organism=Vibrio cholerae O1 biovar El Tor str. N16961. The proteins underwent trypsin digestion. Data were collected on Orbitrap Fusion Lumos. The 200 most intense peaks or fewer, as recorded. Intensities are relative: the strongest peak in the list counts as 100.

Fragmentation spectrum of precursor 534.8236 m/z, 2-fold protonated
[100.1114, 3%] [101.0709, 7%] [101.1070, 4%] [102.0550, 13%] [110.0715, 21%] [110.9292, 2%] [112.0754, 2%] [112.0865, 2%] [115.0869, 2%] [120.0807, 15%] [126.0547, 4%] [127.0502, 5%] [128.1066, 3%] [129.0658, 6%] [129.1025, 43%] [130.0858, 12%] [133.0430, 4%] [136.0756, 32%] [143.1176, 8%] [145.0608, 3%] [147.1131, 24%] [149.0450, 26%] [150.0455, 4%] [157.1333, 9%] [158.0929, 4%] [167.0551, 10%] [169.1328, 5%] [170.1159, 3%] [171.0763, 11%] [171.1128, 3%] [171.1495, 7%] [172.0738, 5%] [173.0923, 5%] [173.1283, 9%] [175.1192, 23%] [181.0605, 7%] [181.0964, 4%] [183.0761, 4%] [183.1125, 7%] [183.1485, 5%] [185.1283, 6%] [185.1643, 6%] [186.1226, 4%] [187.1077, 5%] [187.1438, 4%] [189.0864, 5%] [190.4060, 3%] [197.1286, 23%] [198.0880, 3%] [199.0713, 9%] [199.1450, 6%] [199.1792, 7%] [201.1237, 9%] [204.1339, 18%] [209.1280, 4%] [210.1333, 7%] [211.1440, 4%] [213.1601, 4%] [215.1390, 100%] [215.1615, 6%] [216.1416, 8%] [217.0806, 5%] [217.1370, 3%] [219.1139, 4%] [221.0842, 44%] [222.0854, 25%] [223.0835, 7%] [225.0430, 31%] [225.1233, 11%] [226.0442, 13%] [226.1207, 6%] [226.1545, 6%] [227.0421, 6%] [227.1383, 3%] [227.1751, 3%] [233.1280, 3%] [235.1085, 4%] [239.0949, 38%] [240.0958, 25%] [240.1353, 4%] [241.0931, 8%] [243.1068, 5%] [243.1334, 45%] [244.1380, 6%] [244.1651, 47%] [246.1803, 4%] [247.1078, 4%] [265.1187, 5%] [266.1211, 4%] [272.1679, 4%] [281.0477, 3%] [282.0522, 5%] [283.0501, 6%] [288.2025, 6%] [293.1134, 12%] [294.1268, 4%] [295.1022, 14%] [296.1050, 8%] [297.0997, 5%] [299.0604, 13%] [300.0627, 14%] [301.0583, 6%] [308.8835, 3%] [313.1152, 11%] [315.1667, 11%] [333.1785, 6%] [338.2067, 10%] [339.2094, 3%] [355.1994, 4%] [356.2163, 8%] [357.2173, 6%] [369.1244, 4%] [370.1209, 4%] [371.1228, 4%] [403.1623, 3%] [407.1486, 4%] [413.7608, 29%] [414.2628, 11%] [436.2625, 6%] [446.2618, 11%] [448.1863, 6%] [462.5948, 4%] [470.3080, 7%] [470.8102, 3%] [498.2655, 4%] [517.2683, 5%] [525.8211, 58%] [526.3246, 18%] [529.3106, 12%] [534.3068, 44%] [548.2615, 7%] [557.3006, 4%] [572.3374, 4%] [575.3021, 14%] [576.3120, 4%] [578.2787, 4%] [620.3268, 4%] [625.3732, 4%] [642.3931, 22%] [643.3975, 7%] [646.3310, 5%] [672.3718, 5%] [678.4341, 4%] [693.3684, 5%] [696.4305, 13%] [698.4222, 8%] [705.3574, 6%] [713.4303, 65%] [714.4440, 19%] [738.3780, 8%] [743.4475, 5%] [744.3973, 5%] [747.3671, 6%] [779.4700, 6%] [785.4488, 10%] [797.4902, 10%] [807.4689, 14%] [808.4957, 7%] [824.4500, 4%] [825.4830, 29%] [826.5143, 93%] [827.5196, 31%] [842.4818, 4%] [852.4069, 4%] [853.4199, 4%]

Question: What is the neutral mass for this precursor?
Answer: 1067.633 Da, which is the difference m/z − 1.00728 multiplied by 2.

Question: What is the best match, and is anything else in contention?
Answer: EILALREPK
How sure: confident

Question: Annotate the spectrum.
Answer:
a2	215.1390
y7	826.5143
y6	713.4303
precursor-H2O(2+)	525.8211
y2	244.1651
b2	243.1334
y1-H2O	129.1025
y7 M+1	827.5196
y7(2+)	413.7608
b7	825.4830
y1	147.1131
y5	642.3931
precursor-H2O(2+) M+1	526.3246
b7-H2O	807.4689
a1	102.0550
y4	529.3106
y1-NH3	130.0858
b2-H2O	225.1233
y7(2+) M+1	414.2628
a7	797.4902
b3-H2O	338.2067
int. LA-CO	157.1333
b3	356.2163
a2 M+1	216.1416
y7-H2O	808.4957
int. IL-CO	199.1792
y8(2+)	470.3080
y5 M+1	643.3975
y2-H2O	226.1545
b2 M+1	244.1380
int. LA	185.1283
y3-H2O	355.1994
imm K	101.1070
y5-NH3	625.3732
b6-H2O	678.4341
y8(2+) M+1	470.8102
b3-H2O M+1	339.2094
y2-NH3	227.1383
int. IL	227.1751
imm R-NH3	112.0865

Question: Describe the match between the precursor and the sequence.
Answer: Compared with the calculated m/z (534.8242), the error amounts to -1.2 ppm.

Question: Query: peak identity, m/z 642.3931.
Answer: m/z 642.3931, ion y5, the last 5 residues (LREPK), charge 1+.

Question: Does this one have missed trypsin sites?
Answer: 1 found, after R6.